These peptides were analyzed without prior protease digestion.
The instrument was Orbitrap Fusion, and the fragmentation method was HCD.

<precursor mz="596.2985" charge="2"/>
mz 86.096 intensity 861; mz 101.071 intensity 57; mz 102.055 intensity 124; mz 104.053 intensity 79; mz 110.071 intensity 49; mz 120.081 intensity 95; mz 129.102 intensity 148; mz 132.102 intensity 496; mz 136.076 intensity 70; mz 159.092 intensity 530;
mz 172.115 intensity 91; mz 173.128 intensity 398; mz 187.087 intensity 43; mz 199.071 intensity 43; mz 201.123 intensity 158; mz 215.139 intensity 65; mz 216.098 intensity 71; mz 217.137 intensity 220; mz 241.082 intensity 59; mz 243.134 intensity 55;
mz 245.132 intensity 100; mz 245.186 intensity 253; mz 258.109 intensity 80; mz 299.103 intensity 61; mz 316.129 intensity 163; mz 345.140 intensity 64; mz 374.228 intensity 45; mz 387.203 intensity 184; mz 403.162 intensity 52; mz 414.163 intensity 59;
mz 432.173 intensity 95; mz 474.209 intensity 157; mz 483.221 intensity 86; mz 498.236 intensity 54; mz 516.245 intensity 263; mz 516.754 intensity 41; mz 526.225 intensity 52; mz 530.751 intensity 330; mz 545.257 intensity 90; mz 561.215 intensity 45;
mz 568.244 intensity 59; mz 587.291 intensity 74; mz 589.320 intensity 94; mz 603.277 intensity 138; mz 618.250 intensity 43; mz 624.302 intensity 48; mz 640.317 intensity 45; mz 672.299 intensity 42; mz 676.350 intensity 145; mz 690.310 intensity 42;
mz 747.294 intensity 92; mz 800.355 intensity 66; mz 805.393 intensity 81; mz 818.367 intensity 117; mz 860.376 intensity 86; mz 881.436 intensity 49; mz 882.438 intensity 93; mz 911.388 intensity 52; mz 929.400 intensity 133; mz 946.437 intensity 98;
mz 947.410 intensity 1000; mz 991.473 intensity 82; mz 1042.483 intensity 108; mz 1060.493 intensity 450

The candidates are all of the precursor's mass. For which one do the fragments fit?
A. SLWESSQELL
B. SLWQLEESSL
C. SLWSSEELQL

Which one? A, SLWESSQELL.

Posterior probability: 0.99
Identified fragments: b8 (947.410) | imm. L/I (86.096) | imm. W (159.092) | y1 (132.102) | b9 (1060.493) | a2 (173.128) | b4 (516.245) | y2 (245.186) | b3 (387.203) | WE internal (316.129) | b2 (201.123) | y6 (676.350) | b5 (603.277) | b8-H2O (929.400) | imm. E (102.055) | b7 (818.367) | b9-H2O (1042.483) | ESSQ internal (432.173) | y5 (589.320) | y8 (991.473) | y7 (805.393) | QE internal (258.109) | precursor-H2O 2+ (587.291) | SQ internal (216.098) | b7-H2O (800.355) | EL-CO internal (215.139) | SQE internal (345.140) | imm. Q (101.071) | EL internal (243.134) | b4-H2O (498.236) | WES internal (403.162) | y3 (374.228) | b6-H2O (672.299) | b6 (690.310)